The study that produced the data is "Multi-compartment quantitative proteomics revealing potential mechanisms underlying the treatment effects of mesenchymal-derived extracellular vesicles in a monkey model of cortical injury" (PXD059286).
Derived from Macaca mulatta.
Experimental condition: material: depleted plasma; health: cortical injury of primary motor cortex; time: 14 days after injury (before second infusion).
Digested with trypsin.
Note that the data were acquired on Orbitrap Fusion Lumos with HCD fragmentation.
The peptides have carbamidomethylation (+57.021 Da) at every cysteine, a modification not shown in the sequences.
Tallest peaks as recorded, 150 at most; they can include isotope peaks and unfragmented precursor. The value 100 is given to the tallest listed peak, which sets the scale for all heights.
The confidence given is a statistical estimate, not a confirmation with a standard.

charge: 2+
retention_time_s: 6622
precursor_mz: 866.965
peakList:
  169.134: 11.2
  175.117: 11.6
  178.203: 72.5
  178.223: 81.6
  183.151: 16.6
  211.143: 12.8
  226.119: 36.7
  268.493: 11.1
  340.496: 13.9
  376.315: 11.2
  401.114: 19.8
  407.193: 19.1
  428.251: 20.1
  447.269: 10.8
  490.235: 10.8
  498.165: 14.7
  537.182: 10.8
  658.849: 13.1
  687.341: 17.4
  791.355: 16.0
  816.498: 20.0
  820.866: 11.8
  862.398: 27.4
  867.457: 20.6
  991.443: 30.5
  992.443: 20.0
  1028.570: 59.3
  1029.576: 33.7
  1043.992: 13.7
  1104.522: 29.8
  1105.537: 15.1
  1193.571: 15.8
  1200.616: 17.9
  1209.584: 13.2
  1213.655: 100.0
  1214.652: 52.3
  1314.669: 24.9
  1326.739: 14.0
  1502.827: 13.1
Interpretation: GSVYIGGAPDVTILTGGR
Posterior probability: 0.90
Modifications: none
Elemental formula: C76H125N21O25
Monoisotopic mass: 1731.9155 Da
Matched intensity: 38%
Bonds covered: 5 of 17
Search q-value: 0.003
Precursor neutral mass: 1731.915 Da
Peak labels:
ion	m/z
y13	1213.655
y10	1028.570
y13 iso1	1214.652
b3-18	226.119
y10 iso1	1029.576
y8	816.498
b4	407.193
b8-18	687.341
y14	1326.739
y1	175.117